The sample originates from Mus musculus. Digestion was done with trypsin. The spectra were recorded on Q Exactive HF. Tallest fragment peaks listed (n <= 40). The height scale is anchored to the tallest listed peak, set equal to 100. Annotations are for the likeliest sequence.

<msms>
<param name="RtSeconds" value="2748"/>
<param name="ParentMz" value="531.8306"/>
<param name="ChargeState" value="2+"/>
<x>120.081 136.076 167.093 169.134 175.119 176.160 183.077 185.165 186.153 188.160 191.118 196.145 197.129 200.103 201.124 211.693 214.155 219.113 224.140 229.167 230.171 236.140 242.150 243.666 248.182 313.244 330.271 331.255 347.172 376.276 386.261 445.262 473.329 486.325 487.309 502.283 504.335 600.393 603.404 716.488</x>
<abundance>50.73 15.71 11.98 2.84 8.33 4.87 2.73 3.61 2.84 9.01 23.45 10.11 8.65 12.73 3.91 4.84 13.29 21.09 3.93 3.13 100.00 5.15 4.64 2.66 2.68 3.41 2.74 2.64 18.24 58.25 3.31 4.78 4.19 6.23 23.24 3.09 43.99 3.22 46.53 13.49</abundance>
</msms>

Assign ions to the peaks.
ion	m/z
y1+	376.276
y2+	504.335
y3+	603.404
y4+	716.488
b2+	219.113
b3+	347.172
y2-H2O+	486.325
y2-NH3+	487.309
a2+	191.118
int(AQ)	200.103
int(QI-CO)	214.155
int(QI)	242.150
F immonium	120.081
intact tag	230.171

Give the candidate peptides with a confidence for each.
1) FAQIVQK(tmt) (high)

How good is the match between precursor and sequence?
The computed m/z is 531.8291; the error is therefore +2.8 ppm.

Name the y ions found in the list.
y1, y2, y3 and y4.

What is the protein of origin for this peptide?
Mitochondrial import inner membrane translocase subunit Tim8 B (Timm8b, P62077), residues 74 to 80.

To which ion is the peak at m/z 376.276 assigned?
The annotation at m/z 376.276 is y1+, which stands for the last residue (K), charge 1+.